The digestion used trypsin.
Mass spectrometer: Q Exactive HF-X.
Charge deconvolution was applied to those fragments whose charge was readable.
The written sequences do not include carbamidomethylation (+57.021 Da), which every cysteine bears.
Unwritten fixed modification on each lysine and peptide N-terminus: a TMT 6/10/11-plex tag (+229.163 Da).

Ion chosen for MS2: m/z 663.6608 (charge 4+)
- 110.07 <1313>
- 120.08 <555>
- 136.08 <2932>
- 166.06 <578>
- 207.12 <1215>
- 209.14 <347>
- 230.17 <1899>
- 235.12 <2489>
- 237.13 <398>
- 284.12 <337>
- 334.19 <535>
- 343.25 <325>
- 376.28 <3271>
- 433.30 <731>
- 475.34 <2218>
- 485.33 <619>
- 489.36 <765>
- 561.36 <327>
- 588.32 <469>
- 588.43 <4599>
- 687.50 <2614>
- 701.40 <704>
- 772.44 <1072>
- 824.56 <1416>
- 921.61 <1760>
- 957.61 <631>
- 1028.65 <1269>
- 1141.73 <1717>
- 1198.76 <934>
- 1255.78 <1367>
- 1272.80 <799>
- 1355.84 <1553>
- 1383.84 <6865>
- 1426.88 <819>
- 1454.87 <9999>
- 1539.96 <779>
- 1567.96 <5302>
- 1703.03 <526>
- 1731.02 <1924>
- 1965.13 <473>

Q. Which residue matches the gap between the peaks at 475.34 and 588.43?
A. gap=113.09; residue=leucine or isoleucine (L/I); residue mass=113.08

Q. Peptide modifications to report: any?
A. No, none to report.

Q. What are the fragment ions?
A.
1454.87: b_10
1383.84: b_9
1567.96: b_11
588.43: y_3
376.28: y_1
136.08: Imm-Y
687.50: y_4
235.12: internal PH
475.34: y_2
1731.02: b_12
230.17: intact tag
921.61: y_6
1141.73: b_6
1355.84: a_9
824.56: y_5
1255.78: b_8
110.07: Imm-H
1028.65: b_5
207.12: internal PH-CO
1198.76: b_7
1426.88: a_10
1539.96: a_11
957.61: b_4
334.19: internal PHV
1703.03: a_12
1965.13: b_14
237.13: internal HV
209.14: internal HV-CO
343.25: b_1

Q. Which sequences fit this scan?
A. IQKEALGGQALYPHVLVK
Confidence: 0.99

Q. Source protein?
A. Heterogeneous nuclear ribonucleoprotein U-like protein 1 (HNRNPUL1, Q9BUJ2), residues 358 to 375.

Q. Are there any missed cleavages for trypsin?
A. The sequence shows 1: after K3.

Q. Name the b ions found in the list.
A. b1, b4, b5, b6, b7, b8, b9, b10, b11, b12 and b14.